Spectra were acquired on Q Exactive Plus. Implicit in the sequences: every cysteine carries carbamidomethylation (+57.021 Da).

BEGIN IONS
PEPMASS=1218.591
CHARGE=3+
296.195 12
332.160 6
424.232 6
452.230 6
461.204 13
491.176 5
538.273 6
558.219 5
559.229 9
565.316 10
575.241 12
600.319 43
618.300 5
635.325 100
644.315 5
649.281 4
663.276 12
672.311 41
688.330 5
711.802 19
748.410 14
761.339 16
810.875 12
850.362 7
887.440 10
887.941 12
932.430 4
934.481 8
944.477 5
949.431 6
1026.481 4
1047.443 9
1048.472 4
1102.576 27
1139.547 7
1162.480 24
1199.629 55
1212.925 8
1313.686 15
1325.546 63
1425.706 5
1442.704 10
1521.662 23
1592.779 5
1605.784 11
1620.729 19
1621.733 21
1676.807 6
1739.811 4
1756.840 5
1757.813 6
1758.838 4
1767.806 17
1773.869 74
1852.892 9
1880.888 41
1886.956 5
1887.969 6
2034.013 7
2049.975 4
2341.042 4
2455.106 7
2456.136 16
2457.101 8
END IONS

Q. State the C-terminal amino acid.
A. Arginine, written R.

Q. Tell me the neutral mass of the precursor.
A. 3652.751 Da = 3 × (m/z − 1.00728).

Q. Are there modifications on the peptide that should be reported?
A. Yes; acetylation on the N-terminus.

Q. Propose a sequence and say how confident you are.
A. [Acetyl]-MDNRIPYDDYPVVFLPAYENPPAWIPPHER
P(correct): 0.99

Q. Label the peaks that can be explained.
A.
internal PVV	296.195
internal PAY	332.160
internal PPAW	452.230
internal PAYE	461.204
internal PYDD	491.176
y4	538.273
b4	559.229
internal PPAWI	565.316
internal PAYEN	575.241
y10++	600.319
y5-NH3	618.300
y5	635.325
a5	644.315
b10++	663.276
b5	672.311
b11++	711.802
y6	748.410
b12++	761.339
b13++	810.875
y15++	887.440
y15++ iso1	887.941
b7	932.430
y7	934.481
b8	1047.443
y9	1102.576
b9	1162.480
y10	1199.629
precursor-NH3+++	1212.925
y11	1313.686
b10	1325.546
y12-NH3	1425.706
y12	1442.704
b12	1521.662
y13	1605.784
b13	1620.729
b13 iso1	1621.733
y14	1676.807
a14	1739.811
y15-NH3	1756.840
b14	1767.806
y15	1773.869
a15	1852.892
b15	1880.888
y16	1886.956
y16 iso1	1887.969
y17	2034.013
b20	2455.106
b20 iso1	2456.136
b20 iso2	2457.101